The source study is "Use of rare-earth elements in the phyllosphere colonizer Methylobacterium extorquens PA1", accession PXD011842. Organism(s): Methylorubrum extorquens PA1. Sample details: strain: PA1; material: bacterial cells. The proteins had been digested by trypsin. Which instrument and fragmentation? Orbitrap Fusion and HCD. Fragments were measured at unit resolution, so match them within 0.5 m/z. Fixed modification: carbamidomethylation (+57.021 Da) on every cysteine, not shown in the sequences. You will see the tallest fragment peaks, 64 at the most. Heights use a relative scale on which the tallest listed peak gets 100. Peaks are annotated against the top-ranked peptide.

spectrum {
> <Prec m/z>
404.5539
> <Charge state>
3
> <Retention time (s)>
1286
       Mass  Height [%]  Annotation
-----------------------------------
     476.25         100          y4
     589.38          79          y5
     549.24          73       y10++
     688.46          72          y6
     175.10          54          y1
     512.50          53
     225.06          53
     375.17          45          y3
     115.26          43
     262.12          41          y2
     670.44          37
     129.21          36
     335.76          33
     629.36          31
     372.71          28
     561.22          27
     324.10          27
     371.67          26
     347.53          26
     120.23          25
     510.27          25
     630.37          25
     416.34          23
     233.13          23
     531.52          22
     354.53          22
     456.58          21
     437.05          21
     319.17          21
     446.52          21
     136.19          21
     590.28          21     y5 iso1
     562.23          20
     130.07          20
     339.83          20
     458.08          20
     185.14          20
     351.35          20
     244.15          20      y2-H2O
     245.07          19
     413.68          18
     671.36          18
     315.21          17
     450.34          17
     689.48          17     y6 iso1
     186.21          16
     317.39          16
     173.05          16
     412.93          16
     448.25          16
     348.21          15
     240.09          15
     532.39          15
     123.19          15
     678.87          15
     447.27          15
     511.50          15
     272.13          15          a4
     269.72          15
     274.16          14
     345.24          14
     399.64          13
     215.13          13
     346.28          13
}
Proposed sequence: GGGQSHVITLSR
P(correct): 0.99
Monoisotopic mass: 1210.6418 Da
Share of listed intensity explained: 31%
Bond coverage: 7 of 11
Order not shown by the fragments: G3-H6